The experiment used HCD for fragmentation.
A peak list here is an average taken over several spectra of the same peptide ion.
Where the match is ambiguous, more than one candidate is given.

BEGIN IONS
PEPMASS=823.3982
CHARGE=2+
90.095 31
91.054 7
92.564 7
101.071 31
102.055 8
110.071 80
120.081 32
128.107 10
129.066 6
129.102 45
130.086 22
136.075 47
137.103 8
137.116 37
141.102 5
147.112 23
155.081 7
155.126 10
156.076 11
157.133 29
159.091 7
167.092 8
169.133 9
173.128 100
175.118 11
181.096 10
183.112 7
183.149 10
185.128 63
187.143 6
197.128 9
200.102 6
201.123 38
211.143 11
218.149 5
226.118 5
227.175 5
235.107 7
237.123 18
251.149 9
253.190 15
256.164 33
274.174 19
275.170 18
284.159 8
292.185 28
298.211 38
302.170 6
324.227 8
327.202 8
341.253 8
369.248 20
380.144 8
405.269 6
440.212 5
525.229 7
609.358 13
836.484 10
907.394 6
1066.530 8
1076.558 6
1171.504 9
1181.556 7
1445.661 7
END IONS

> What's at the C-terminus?
K, lysine.

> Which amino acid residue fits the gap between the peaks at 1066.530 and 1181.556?
The spacing of 115.026 matches aspartate (D), whose residue mass is 115.027.

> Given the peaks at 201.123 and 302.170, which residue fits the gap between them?
Observed difference: 101.047. Matching residue: threonine (T). Residue mass: 101.048.

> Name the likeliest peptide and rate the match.
TVTYDFERLMDGAK
P(correct): 0.99

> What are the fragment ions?
173.13,a2
136.08,immonium Y
129.10,y1-H2O
201.12,b2
120.08,immonium F
147.11,y1
130.09,y1-NH3
274.17,a3
275.17,y3
284.16,b3-H2O
102.06,immonium E
1066.53,y9
380.14,internal-TYD
183.11,b2-H2O
1445.66,y12
1181.56,y10
302.17,b3
218.15,y2

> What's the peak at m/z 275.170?
m/z 275.170 is y3: the last 3 residues (GAK), charge 1+.

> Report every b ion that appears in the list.
b2 and b3.

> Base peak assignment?
The peak at m/z 173.128 is a2: the first 2 residues (TV), charge 1+, minus CO.

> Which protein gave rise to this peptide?
Isocitrate dehydrogenase [NADP] (icd, P08200), residues 388 to 401.